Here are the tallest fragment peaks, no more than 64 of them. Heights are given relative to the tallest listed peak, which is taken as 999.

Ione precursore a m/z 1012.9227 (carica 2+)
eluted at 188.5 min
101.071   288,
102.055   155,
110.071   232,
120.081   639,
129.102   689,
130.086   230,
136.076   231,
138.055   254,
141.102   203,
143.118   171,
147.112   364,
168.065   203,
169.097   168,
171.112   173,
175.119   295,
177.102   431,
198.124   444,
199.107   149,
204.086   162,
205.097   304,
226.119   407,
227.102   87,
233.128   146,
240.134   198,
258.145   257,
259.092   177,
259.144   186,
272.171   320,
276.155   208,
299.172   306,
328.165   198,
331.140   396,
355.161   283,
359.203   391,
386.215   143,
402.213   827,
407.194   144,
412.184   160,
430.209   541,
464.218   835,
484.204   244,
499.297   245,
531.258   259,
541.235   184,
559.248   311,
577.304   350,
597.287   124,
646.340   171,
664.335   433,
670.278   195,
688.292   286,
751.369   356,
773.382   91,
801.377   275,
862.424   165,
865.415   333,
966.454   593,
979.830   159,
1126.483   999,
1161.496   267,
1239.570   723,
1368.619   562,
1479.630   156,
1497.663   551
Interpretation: GFGS(+79.97)VEELC(+57.02)TNSSLGMEK
Est. probability: 0.99
Elemental formula: C80H130N21O34PS2; Precursor mass error: +2.0 ppm; Bond coverage: 14 of 17; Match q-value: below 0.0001; Protein: DNA excision repair protein ERCC-6-like (ERCC6L, Q2NKX8); Species: Homo sapiens; Residues the ladder does not order: G1-F2, G3-V5
Peaks accounted for:
m/z 102.055: imm. E
m/z 120.081: imm. F
m/z 129.102: y1-18
m/z 130.086: y1-17
m/z 143.118: int LG-28
m/z 147.112: y1
m/z 171.112: int LG
m/z 177.102: a2
m/z 205.097: b2
m/z 258.145: y2-18
m/z 259.092: int EE
m/z 276.155: y2
m/z 331.140: b4-98
m/z 407.194: y3
m/z 430.209: b5-98
m/z 464.218: y4
m/z 559.248: b6-98
m/z 577.304: y5
m/z 664.335: y6
m/z 688.292: b7-98
m/z 751.369: y7
m/z 801.377: b8-98
m/z 865.415: y8
m/z 966.454: y9
m/z 1126.483: y10
m/z 1239.570: y11
m/z 1368.619: y12
m/z 1479.630: y13-18
m/z 1497.663: y13

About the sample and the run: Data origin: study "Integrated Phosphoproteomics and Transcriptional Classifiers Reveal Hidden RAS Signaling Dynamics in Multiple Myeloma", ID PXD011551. The sample was taken from Homo sapiens. The sample: health: multiple myeloma; strain: AMO-1; extract: phosphopeptide enrichment (Fe3+-IMAC). Protease for the digest: trypsin. Mass spectrometer: Q Exactive Plus. Fragmentation method: HCD.